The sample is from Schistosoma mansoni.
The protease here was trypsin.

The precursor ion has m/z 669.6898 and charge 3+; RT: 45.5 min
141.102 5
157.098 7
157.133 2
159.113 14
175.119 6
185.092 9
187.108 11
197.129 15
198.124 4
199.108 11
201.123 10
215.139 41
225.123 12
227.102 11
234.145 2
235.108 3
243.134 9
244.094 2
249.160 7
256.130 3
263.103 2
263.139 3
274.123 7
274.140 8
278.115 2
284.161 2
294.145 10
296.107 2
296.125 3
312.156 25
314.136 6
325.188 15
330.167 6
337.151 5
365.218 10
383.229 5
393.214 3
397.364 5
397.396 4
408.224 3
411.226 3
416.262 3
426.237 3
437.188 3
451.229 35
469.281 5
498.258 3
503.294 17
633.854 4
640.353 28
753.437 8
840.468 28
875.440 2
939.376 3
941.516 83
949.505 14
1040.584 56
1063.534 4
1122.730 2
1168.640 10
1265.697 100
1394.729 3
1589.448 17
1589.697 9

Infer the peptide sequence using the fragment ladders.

The precursor, m/z 669.6898 with charge state 3+, has neutral mass 2006.048 Da.

y ions read from the C-terminal end; the starting point is water plus a proton (19.018):
y1 175.119: +156.101 = R
y3 416.262: +241.143 = a gap consistent with L/I + Q
y4 503.294: +87.032 = S
y5 640.353: +137.059 = H
y6 753.437: +113.084 = L/I
y7 840.468: +87.031 = S
y8 941.516: +101.048 = T
y9 1040.584: +99.068 = V
y10 1168.640: +128.056 = Q
y11 1265.697: +97.057 = P
y12 1394.729: +129.032 = E
Gap between the last y ion and the whole peptide (MH+): 612.33 = an unassigned stretch

Stepping through the b ions from the N-terminus, beginning from a proton (1.007):
b2 243.134: +242.127 = a gap consistent with E + L/I, or K + N
b3 330.167: +87.033 = S

Given the precursor mass, the b ion at 330.167 and the y ion at 1394.729 break bonds that are 283.17 apart: an unassigned stretch

So far the sequence reads {242.127}S{283.17}EPQVTSLHS{241.143}R, with masses in place of the unread parts. I and L are not distinguished.

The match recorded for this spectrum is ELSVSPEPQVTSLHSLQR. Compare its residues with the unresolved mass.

EL weighs 242.127, for the gap of 242.127.
VSP weighs 283.153, for the gap of 283.17.
LQ weighs 241.143, for the gap of 241.143.
Calculated mass 2006.043 Da; observed 2006.048 Da.

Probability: 99%
Marked peaks: SP-CO internal (157.098); SV-CO internal (159.113); y1 (175.119); SP internal (185.092); SV internal (187.108); PE-CO internal (199.108); LS internal (201.123); a2 (215.139); b2-H2O (225.123); PE internal (227.102); b2 (243.134); SVS-H2O internal (256.130); SVS internal (274.140); VSP internal (284.161); SPE-H2O internal (296.125); b3-H2O (312.156); SPE internal (314.136); PQV internal (325.188); b3 (330.167); b4-H2O (411.226); y3 (416.262); PQVT internal (426.237); b5-H2O (498.258); y4 (503.294); y5 (640.353); y6 (753.437); y7 (840.468); y8 (941.516); y9 (1040.584); y10 (1168.640); y11 (1265.697); y12 (1394.729)